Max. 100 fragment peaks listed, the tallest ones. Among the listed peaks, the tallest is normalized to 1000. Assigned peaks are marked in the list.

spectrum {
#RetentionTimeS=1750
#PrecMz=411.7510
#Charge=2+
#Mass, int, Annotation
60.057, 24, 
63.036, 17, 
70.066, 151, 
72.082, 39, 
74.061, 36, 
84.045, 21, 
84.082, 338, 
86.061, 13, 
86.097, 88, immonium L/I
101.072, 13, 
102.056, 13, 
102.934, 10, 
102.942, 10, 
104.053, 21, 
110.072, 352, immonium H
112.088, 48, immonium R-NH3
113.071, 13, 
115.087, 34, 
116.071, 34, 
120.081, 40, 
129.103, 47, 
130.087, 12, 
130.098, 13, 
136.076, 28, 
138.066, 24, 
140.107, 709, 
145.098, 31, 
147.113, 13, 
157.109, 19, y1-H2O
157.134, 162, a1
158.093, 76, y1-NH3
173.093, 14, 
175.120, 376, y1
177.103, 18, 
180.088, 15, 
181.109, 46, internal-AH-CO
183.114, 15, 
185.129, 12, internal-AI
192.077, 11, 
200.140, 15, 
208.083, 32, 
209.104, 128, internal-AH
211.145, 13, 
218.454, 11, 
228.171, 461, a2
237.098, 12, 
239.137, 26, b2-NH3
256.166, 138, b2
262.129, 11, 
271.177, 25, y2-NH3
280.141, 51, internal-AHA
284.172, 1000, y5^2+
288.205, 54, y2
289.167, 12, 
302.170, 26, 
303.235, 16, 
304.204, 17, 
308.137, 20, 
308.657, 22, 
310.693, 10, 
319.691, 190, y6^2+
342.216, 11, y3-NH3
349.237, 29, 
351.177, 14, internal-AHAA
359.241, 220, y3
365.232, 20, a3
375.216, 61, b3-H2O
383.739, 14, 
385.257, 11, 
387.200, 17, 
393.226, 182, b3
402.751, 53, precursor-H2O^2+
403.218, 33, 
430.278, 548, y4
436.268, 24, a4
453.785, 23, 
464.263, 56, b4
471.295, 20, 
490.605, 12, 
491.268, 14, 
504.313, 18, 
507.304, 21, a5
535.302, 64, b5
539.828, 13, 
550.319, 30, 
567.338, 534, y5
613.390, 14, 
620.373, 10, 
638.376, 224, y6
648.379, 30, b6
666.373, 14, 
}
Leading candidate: K(prop)AHAAIR
Chance of being right: 85%
Modified residues: propionylation on K1
Molecular formula: C36H63N13O9
Precursor error: +0.3 ppm
Share of listed intensity explained: 70%
Residues the ladder does not order: none

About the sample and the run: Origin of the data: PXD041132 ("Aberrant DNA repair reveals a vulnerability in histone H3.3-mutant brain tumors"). Sample source (organism): Homo sapiens. Recorded for this sample: strain: U2OS; material: cells (histone gel bands from total extract). Digestion enzyme: trypsin. Acquisition: HCD on Q Exactive HF.